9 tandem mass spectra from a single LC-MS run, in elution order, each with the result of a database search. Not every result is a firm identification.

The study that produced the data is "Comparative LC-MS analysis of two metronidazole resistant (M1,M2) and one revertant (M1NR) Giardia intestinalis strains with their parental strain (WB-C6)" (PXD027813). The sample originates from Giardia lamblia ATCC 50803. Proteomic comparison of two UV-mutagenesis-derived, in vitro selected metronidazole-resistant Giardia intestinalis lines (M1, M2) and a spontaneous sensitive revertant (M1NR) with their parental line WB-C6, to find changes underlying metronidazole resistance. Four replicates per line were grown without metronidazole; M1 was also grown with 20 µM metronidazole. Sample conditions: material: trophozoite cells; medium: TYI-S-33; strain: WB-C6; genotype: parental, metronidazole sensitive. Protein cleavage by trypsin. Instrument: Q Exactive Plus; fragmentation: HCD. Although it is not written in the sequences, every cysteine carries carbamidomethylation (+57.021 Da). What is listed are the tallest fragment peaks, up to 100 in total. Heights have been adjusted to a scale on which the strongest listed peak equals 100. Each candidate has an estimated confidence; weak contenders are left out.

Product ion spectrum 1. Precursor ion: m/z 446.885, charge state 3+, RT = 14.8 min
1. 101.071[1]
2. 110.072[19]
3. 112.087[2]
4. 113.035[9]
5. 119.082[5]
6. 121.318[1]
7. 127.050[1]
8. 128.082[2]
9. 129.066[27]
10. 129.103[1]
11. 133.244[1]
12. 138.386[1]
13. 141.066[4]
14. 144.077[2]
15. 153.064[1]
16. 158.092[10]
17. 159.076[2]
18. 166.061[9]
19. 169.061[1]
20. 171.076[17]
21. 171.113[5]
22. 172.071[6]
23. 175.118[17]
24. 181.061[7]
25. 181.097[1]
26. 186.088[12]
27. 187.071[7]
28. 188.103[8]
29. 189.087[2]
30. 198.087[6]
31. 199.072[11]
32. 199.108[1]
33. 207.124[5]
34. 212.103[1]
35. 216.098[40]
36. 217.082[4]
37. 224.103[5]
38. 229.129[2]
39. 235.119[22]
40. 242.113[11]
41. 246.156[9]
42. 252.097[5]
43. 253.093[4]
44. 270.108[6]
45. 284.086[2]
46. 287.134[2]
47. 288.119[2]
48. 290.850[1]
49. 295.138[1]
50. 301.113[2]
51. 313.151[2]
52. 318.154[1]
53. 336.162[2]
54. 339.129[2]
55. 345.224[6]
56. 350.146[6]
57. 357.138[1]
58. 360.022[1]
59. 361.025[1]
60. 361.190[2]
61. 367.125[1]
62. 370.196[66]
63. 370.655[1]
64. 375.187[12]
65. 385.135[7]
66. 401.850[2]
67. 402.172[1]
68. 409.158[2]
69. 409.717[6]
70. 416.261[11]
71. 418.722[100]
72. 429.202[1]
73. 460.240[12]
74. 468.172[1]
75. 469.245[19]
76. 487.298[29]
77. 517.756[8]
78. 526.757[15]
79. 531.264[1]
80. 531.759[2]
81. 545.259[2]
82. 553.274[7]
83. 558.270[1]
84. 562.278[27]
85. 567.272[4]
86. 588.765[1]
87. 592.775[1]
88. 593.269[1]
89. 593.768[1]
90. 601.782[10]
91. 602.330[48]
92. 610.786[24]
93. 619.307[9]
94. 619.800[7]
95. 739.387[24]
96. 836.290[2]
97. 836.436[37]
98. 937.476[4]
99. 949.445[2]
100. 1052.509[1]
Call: TNADTPHDAAVAR
Estimated probability: 0.99
Other possibilities: none
PTMs: none | Measured neutral mass: 1337.633 Da | Residues whose order the peaks leave open: T1-N2
Fragment assignments:
110.072: immonium H
112.087: immonium R-NH3
158.092: y1-NH3
159.076: internal AD-CO
171.113: internal AV
175.118: y1
181.097: internal TP-H2O
186.088: internal NA
187.071: internal AD
188.103: a2
189.087: internal DT-CO
198.087: b2-H2O
199.072: b2-NH3
199.108: internal TP
207.124: internal PH-CO
216.098: b2
217.082: internal DT
229.129: y2-NH3
235.119: internal PH
246.156: y2
253.093: internal HD
270.108: b3-NH3
287.134: b3
288.119: internal ADT
301.113: internal NAD
345.224: y3
350.146: internal PHD
361.190: y7-H2O^2
370.196: y7^2
375.187: y11^3
385.135: b4-NH3
409.717: y8-H2O^2
416.261: y4
418.722: y8^2
460.240: y9-H2O^2
469.245: y9^2
487.298: y5
517.756: y10-H2O^2
526.757: y10^2
553.274: y11-H2O^2
562.278: y11^2
602.330: y6
610.786: y12-NH3^2
739.387: y7
836.436: y8
937.476: y9
1052.509: y10

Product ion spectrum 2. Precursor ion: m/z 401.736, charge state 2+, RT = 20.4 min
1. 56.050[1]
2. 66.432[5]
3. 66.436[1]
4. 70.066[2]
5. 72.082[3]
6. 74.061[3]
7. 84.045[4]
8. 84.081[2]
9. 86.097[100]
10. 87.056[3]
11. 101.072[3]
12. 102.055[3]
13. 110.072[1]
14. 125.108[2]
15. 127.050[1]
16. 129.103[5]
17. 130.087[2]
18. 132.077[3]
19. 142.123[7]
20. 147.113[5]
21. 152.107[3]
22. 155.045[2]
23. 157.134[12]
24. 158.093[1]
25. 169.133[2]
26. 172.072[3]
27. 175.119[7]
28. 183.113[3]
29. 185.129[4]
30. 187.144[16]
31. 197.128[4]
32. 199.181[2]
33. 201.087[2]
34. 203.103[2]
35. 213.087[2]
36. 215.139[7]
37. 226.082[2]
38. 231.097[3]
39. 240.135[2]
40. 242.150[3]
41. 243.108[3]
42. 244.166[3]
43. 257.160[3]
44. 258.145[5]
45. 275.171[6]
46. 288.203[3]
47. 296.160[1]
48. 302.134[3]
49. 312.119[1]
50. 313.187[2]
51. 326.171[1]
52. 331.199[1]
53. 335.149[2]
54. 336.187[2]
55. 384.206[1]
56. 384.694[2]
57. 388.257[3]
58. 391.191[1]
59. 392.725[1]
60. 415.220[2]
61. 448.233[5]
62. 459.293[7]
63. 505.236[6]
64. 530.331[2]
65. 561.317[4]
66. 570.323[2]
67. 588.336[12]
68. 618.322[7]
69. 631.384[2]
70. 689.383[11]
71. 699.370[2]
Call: LTEALQK
Estimated probability: 0.99
Other possibilities: none
PTMs: none | Measured neutral mass: 801.457 Da | Residues whose order the peaks leave open: none
Fragment assignments:
74.061: immonium T
84.045: immonium E-H2O
84.081: immonium K-NH3
86.097: immonium L/I
101.072: immonium Q
102.055: immonium E
129.103: y1-H2O
130.087: y1-NH3
147.113: y1
157.134: internal AL-CO
185.129: internal AL
187.144: a2
197.128: b2-H2O
201.087: internal EA
203.103: internal TE-CO
213.087: internal TE-H2O
215.139: b2
231.097: internal TE
242.150: internal LQ
257.160: y2-H2O
258.145: y2-NH3
275.171: y2
302.134: internal TEA
313.187: internal ALQ
326.171: b3-H2O
336.187: y6-H2O^2
388.257: y3
415.220: b4
459.293: y4
570.323: y5-H2O
588.336: y5
689.383: y6

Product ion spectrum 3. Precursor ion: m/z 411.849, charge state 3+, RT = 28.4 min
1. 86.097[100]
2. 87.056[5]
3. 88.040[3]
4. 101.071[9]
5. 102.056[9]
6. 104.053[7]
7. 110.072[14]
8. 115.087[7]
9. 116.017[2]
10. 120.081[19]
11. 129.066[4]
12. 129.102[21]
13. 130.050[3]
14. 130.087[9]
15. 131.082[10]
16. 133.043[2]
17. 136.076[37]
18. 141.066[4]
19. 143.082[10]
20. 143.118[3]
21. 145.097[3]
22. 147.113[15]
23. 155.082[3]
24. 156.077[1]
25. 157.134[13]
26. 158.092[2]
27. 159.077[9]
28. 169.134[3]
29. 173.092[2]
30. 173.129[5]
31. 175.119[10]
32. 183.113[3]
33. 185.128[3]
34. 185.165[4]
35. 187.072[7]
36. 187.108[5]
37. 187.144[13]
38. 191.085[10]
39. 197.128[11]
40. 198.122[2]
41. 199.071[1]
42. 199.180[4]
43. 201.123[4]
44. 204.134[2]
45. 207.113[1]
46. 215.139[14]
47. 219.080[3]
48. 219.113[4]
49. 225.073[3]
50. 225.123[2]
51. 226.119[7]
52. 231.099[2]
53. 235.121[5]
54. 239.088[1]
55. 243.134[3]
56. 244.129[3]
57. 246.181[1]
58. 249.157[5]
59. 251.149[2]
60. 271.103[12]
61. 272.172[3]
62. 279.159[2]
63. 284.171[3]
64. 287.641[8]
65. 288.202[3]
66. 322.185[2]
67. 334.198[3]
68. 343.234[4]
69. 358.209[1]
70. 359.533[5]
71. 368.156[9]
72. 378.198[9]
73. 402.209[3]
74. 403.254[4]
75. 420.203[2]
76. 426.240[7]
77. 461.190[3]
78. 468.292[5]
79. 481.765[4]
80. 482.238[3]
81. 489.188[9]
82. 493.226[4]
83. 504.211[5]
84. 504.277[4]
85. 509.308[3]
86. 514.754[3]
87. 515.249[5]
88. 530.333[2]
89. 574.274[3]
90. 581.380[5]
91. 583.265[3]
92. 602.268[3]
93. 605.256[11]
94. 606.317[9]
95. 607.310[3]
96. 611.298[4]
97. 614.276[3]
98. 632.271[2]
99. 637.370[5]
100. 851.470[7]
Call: GRDCLYTPHD
Estimated probability: 0.80
Other possibilities: none
Measured neutral mass: 1232.525 Da
Fragment assignments:
86.097: immonium L/I
88.040: immonium D
110.072: immonium H
133.043: immonium C(cam)
136.076: immonium Y
156.077: b3-H2O^2
271.103: y2
368.156: y3
461.190: a4
489.188: b4
574.274: a5
602.268: b5
632.271: y5

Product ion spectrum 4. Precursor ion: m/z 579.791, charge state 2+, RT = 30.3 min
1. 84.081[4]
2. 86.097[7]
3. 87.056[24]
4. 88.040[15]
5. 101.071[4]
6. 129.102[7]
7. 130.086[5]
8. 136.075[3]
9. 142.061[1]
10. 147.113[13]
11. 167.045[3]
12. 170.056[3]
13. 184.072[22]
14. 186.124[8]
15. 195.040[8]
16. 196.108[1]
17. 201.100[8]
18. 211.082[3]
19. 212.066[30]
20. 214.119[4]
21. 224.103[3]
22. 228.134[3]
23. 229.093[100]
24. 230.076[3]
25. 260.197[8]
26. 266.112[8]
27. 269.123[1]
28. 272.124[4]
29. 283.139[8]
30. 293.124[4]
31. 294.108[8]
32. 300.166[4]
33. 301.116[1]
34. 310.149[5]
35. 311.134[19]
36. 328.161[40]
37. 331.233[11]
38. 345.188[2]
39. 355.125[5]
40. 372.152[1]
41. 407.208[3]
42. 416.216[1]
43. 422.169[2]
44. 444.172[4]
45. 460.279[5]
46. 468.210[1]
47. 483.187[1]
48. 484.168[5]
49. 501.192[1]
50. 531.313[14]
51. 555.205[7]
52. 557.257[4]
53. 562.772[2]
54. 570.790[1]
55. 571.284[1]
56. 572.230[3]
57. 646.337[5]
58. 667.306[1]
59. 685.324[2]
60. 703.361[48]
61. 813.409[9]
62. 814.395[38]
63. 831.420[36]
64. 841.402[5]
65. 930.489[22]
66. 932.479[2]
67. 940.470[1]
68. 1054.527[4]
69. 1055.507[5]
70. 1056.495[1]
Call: NNVQGDAEALK
Estimated probability: 0.99
Other possibilities: none
PTMs: none | Measured neutral mass: 1157.567 Da | Residues whose order the peaks leave open: none
Fragment assignments:
84.081: immonium K-NH3
86.097: immonium L/I
87.056: a1
88.040: immonium D
101.071: immonium Q
129.102: y1-H2O
130.086: y1-NH3
147.113: y1
186.124: internal NV-CO
201.100: a2
211.082: b2-H2O
212.066: b2-NH3
214.119: internal NV
228.134: internal VQ
229.093: b2
260.197: y2
272.124: internal AEA
300.166: a3
301.116: internal QGD
310.149: b3-H2O
311.134: b3-NH3
328.161: b3
331.233: y3
372.152: internal QGDA
407.208: y8-H2O^2
416.216: y8^2
460.279: y4
531.313: y5
570.790: parent-H2O^2
646.337: y6
703.361: y7
813.409: y8-H2O
814.395: y8-NH3
831.420: y8
930.489: y9

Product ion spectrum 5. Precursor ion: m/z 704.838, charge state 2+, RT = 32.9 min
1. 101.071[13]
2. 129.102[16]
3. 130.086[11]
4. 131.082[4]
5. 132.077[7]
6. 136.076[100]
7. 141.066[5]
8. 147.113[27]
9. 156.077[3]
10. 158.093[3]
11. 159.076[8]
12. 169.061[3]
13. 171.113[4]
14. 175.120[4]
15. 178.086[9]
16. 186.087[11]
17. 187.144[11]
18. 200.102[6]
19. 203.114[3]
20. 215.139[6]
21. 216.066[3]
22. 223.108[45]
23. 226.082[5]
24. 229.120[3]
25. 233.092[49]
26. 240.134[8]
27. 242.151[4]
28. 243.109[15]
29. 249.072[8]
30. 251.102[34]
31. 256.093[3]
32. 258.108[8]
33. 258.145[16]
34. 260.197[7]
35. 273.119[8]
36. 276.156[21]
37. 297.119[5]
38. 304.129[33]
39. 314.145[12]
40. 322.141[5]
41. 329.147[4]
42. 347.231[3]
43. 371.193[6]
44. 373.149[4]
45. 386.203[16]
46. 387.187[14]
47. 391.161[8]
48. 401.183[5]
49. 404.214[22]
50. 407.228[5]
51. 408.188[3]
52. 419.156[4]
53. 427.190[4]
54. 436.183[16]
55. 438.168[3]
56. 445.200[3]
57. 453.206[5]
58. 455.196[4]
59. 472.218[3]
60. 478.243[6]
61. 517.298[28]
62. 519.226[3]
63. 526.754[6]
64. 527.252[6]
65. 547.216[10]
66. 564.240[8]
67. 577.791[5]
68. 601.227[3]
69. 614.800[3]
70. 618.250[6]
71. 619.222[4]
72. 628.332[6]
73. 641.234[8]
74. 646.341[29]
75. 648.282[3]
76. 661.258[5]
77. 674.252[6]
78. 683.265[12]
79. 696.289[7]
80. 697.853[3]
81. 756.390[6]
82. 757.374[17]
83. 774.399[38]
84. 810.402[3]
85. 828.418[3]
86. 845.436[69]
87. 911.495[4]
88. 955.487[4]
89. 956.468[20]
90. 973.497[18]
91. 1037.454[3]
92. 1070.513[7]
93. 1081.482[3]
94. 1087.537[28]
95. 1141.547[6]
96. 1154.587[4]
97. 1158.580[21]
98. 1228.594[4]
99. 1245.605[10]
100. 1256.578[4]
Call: YSANQAQELQEK
Estimated probability: 0.99
Other possibilities: none
PTMs: none | Protein match: Median body protein (GL50803_0016343, A8BER9) | Measured neutral mass: 1407.661 Da | Residues whose order the peaks leave open: none
Fragment assignments:
101.071: immonium Q
129.102: y1-H2O
130.086: y1-NH3
131.082: internal SA-CO
136.076: immonium Y
141.066: internal SA-H2O
147.113: y1
158.093: internal AN-CO
159.076: internal SA
186.087: internal AN
200.102: internal QA
223.108: a2
233.092: b2-H2O
242.151: internal LQ
243.109: internal NQ
251.102: b2
258.108: internal QE
258.145: y2-H2O
273.119: internal SAN
276.156: y2
304.129: b3-H2O
314.145: internal ANQ
322.141: b3
329.147: internal AQE
371.193: internal QEL
386.203: y3-H2O
387.187: y3-NH3
404.214: y3
408.188: a4
419.156: b4-NH3
436.183: b4
478.243: y8-H2O^2
517.298: y4
547.216: b5-NH3
564.240: b5
614.800: y11-NH3^2
618.250: b6-NH3
628.332: y5-H2O
646.341: y5
756.390: y6-H2O
757.374: y6-NH3
774.399: y6
845.436: y7
955.487: y8-H2O
956.468: y8-NH3
973.497: y8
1070.513: y9-NH3
1087.537: y9
1141.547: y10-NH3
1158.580: y10
1245.605: y11

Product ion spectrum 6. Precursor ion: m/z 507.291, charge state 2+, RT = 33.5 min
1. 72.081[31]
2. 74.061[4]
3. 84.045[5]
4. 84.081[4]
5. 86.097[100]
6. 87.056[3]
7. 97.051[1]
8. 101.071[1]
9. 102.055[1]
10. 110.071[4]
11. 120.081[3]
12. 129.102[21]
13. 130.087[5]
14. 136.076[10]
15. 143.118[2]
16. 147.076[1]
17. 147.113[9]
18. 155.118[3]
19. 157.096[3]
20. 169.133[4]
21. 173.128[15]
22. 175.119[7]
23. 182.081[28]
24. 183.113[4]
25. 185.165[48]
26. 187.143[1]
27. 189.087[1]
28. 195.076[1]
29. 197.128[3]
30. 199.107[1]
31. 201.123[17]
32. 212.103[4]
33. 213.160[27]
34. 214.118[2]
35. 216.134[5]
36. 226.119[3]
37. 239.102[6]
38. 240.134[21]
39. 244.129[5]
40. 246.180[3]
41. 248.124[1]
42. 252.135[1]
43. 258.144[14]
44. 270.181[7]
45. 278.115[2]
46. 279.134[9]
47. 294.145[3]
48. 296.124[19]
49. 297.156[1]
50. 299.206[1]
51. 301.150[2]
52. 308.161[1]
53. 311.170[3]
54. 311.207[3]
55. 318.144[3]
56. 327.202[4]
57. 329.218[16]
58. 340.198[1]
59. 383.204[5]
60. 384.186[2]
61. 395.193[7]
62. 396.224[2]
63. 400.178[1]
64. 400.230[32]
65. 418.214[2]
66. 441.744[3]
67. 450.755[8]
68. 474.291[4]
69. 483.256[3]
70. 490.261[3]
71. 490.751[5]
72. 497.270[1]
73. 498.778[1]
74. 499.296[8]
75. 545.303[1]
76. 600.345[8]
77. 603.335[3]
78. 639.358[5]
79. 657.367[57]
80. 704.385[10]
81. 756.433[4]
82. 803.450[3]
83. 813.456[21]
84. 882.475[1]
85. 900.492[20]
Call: ISGVGTVPAGR
Estimated probability: 0.99
Other possibilities: none
PTMs: none | Measured neutral mass: 1012.567 Da | Residues whose order the peaks leave open: P8-G10
Fragment assignments:
72.081: immonium V
74.061: immonium T
86.097: immonium L/I
129.102: internal GV-CO
157.096: internal GV
169.133: internal VP-CO
173.128: a2
175.119: y1
183.113: b2-H2O
197.128: internal VP
201.123: b2
214.118: internal GVG
226.119: internal PAG
240.134: b3-H2O
244.129: internal SGV
258.144: b3
301.150: internal SGVG
383.204: y4-NH3
396.224: b5-H2O
400.230: y4
441.744: y10-H2O^2
497.270: b6-H2O
498.778: parent-NH3^2
499.296: y5
600.345: y6
639.358: y7-H2O
657.367: y7
756.433: y8
813.456: y9
882.475: y10-H2O
900.492: y10

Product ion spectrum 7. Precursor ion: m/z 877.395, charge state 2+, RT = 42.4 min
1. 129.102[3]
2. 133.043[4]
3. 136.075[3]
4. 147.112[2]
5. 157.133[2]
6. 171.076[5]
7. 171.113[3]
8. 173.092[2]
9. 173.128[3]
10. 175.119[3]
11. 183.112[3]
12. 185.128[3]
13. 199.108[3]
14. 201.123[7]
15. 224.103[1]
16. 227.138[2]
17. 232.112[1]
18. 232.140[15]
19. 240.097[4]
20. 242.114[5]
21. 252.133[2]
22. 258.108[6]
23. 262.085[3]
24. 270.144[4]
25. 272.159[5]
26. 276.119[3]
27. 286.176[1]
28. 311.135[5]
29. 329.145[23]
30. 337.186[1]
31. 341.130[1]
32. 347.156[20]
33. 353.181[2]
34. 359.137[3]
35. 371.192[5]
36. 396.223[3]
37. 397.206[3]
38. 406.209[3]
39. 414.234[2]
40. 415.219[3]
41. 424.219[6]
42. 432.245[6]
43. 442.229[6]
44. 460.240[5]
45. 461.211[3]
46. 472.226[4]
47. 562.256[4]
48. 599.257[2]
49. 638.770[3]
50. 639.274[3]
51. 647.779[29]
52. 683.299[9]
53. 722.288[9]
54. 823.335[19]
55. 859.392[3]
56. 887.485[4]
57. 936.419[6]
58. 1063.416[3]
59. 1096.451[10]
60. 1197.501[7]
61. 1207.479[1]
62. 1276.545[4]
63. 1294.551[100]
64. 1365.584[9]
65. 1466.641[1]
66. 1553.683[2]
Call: ISSTAPTCLTCTNDGR
Estimated probability: 0.99
Other possibilities: none
PTMs: only the fixed ones | Protein match: Alanyl dipeptidyl peptidase (GL50803_0015574, A0A644F460) | Measured neutral mass: 1752.775 Da | Residues whose order the peaks leave open: I1-S2, N13-D14
Fragment assignments:
133.043: immonium C(cam)
171.113: internal PT-CO
173.092: internal TA
173.128: a2
175.119: y1
183.112: b2-H2O
199.108: internal PT
201.123: b2
232.140: y2
258.108: internal SST-H2O
262.085: internal TC
270.144: b3-H2O
276.119: internal SST
341.130: internal PTC-H2O
347.156: internal SSTA
359.137: internal PTC
371.192: b4-H2O
432.245: a5
442.229: b5-H2O
460.240: b5
461.211: y4
472.226: internal PTCL
562.256: y5
599.257: y10^2
638.770: y11-H2O^2
639.274: y11-H2O^2 13C
647.779: y11^2
683.299: y12^2
722.288: y6
823.335: y7
936.419: y8
1096.451: y9
1197.501: y10
1276.545: y11-H2O
1294.551: y11
1365.584: y12
1466.641: y13

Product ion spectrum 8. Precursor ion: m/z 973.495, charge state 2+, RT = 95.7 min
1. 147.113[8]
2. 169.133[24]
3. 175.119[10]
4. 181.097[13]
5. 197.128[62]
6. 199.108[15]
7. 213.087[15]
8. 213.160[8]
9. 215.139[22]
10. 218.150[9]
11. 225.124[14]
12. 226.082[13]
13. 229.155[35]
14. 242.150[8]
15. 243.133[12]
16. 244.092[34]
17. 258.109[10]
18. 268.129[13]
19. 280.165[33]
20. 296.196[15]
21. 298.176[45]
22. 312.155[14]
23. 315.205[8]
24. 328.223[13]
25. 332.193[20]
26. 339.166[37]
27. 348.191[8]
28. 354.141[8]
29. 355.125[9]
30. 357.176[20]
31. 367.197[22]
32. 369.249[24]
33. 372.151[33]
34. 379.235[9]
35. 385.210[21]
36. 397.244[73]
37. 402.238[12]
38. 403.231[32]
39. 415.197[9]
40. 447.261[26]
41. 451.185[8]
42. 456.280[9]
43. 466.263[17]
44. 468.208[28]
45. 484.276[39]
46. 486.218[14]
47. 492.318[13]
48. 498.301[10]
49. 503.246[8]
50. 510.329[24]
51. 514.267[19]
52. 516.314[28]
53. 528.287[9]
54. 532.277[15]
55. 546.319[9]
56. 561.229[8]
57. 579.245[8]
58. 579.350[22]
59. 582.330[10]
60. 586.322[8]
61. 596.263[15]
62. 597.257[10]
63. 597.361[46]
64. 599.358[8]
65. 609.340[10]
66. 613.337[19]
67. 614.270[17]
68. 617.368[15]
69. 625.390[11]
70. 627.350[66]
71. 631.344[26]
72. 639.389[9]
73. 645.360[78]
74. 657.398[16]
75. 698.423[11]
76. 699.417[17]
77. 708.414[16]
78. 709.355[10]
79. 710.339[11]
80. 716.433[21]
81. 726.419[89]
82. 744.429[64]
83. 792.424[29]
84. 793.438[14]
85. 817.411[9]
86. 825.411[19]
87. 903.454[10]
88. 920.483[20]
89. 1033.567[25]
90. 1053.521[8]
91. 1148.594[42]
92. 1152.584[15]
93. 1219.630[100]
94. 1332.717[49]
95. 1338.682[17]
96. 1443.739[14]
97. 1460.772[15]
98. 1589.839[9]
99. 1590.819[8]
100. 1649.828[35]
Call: ELNEQIADLQFELANAK
Estimated probability: 0.99
Other possibilities: none
PTMs: none | Measured neutral mass: 1944.975 Da | Residues whose order the peaks leave open: E1-L2
Fragment assignments:
147.113: y1
215.139: a2
218.150: y2
225.124: b2-H2O
243.133: b2
332.193: y3
339.166: b3-H2O
354.141: internal NEQ-H2O
357.176: b3
372.151: internal NEQ
403.231: y4
468.208: b4-H2O
486.218: b4
516.314: y5
596.263: b5-H2O
597.257: b5-NH3
627.350: y6-H2O
645.360: y6
709.355: b6-H2O
710.339: b6-NH3
792.424: y7
903.454: y8-NH3
920.483: y8
1033.567: y9
1148.594: y10
1219.630: y11
1332.717: y12
1443.739: y13-NH3
1460.772: y13

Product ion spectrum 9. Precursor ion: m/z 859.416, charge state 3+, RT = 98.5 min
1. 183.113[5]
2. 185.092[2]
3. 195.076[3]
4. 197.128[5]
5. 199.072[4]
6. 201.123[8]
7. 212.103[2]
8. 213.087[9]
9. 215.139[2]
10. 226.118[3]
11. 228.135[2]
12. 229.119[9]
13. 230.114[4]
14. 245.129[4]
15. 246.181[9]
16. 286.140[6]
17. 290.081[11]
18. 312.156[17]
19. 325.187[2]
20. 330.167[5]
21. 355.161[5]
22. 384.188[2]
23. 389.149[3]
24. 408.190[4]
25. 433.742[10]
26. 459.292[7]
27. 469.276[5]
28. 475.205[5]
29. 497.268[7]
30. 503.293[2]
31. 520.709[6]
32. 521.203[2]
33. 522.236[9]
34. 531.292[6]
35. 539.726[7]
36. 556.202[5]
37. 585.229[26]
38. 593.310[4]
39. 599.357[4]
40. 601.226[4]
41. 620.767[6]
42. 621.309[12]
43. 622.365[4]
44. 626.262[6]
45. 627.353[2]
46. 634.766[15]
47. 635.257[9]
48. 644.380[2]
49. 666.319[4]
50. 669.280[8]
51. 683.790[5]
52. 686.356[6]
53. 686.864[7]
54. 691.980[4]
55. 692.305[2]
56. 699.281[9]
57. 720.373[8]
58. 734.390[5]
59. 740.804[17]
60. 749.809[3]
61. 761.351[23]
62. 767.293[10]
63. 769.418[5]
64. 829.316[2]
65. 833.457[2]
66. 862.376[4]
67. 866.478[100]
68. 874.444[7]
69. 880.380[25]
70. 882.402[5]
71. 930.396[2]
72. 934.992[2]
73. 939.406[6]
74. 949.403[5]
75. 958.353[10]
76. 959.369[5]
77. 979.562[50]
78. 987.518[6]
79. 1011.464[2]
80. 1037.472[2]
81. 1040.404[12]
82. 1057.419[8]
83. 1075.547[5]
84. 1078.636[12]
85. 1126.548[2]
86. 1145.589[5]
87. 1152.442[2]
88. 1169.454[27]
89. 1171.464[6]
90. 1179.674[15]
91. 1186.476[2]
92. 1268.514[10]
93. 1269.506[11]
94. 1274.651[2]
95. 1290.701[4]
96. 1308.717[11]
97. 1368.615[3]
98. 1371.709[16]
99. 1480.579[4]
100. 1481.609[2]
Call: NPHSDSELCEVETVLPFYNVVK
Estimated probability: 0.99
Other possibilities: none
PTMs: only the fixed ones | Protein match: Aminoacyl-histidine dipeptidase (GL50803_0015832, A0A644FAV9) | Measured neutral mass: 2575.226 Da | Residues whose order the peaks leave open: N1-P2, H3-E7, F17-Y18, N19-V20, V21-K22
Fragment assignments:
183.113: internal TV-H2O
195.076: b2-NH3
201.123: internal TV
212.103: b2
229.119: internal EV
245.129: internal PF
246.181: y2
290.081: internal CE
312.156: internal SEL-H2O
330.167: internal SEL
389.149: internal CEV
408.190: internal PFY
433.742: y7^2
459.292: y4
520.709: b9^2
522.236: internal PFYN
585.229: b10^2
634.766: b11^2
699.281: b12^2
720.373: internal PFYNVV
740.804: b13-H2O^2
749.809: b13^2
767.293: b7
769.418: y6
862.376: b8-H2O
866.478: y7
880.380: b8
979.562: y8
1040.404: b9
1078.636: y9
1169.454: b10
1179.674: y10
1268.514: b11
1290.701: y11-H2O
1308.717: y11